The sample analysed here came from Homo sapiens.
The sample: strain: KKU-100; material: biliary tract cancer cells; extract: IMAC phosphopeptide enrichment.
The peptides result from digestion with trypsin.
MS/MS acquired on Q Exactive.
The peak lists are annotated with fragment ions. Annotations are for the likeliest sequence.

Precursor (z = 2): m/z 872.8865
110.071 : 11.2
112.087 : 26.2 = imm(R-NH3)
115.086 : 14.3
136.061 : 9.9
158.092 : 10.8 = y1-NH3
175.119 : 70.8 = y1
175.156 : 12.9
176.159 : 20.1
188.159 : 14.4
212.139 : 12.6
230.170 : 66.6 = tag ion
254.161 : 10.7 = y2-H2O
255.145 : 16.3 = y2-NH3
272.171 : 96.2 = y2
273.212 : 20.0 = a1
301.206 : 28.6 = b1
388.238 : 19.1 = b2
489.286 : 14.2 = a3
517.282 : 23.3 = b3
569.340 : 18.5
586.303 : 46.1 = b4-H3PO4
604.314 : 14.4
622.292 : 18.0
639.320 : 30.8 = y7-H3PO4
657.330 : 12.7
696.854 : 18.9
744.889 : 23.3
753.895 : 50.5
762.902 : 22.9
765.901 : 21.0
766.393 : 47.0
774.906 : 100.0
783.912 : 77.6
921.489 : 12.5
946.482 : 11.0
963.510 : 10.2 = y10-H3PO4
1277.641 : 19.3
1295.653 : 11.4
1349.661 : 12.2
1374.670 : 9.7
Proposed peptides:
#1 [+229.1629]-ASES[+79.9663]PARGPSGS[+79.9663]PR, probability 90%
#2 [+229.1629]-ASES[+79.9663]PARGPS[+79.9663]GSPR, probability 10%
These differ only in where the modification sits.
Modifications: a TMT 6/10/11-plex tag on the N-terminus, phosphorylation on S4 and phosphorylation on S12; Calculated mass: 1743.7545 Da; Mass error: +2.2 ppm; Intensity explained: 45%; Protein match: Cytoplasmic dynein 1 light intermediate chain 2 (DYNC1LI2, O43237); Taxon: Homo sapiens; Neutral mass: 1743.758 Da; Residues whose order the peaks leave open: S4-S12